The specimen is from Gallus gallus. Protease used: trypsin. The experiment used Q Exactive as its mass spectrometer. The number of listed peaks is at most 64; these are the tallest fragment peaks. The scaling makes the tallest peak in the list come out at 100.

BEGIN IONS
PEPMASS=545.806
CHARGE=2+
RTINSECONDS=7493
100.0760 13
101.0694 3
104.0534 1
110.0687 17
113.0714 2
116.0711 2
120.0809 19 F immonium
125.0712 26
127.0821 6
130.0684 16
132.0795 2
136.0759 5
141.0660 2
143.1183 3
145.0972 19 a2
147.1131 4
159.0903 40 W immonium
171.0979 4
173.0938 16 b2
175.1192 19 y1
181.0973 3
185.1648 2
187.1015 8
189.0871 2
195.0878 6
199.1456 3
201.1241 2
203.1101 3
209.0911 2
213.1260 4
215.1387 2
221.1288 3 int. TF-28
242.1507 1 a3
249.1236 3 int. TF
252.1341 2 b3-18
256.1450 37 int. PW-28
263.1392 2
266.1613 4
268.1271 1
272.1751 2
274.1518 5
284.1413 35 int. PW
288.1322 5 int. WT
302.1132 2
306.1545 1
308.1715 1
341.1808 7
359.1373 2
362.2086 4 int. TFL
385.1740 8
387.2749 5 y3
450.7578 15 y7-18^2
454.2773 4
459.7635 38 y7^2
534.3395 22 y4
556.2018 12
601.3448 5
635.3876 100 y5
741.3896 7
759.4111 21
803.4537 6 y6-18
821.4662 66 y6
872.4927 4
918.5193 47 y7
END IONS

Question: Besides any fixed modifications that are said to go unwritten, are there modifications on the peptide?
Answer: No, none.

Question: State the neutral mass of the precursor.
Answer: 1089.597 Da, calculated as (m/z − 1.00728) × 2.

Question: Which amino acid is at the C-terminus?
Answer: Arginine [R].

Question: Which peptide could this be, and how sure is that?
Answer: ATPWTFLVR (confidence 0.99)

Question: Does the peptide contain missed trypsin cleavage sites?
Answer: Missed cleavages: none.

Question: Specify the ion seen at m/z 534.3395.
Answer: Ion y4 is the peak at m/z 534.3395: the last 4 residues (FLVR), charge 1+.